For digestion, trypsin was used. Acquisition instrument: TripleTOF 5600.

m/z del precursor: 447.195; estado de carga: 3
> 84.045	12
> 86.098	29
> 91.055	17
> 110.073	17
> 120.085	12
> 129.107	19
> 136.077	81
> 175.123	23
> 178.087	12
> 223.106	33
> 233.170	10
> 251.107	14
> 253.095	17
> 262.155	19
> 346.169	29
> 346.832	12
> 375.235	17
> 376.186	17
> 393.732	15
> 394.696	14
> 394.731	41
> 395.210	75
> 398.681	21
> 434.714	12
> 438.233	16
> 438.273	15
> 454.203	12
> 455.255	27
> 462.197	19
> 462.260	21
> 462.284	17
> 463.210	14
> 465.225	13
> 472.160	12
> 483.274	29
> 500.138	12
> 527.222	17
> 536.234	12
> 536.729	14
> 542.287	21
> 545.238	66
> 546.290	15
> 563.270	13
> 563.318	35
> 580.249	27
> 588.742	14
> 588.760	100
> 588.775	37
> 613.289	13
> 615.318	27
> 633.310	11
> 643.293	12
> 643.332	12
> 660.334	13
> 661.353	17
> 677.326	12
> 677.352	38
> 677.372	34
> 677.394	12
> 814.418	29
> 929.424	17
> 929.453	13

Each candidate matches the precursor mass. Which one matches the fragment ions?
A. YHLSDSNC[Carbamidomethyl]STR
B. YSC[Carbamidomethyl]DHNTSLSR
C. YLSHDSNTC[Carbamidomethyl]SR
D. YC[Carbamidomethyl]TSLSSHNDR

YSC[Carbamidomethyl]DHNTSLSR, listed as B. Matched b and y ion counts: 1 for A, 11 for B, 2 for C and 1 for D.

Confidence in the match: secure, 99%
Explained peaks: [(588.760, "y10^2+"), (136.077, "imm. Y"), (545.238, "y9^2+"), (677.352, "y6"), (563.318, "y5"), (223.106, "a2"), (86.098, "imm. L/I"), (814.418, "y7"), (580.249, "y10-17^2+"), (462.260, "y4"), (262.155, "y2"), (253.095, "internal DH"), (110.073, "imm. H"), (375.235, "y3"), (546.290, "y5-17"), (251.107, "b2"), (536.729, "y9-17^2+"), (465.225, "y8^2+"), (660.334, "y6-17"), (929.453, "y8"), (536.234, "y9-18^2+")]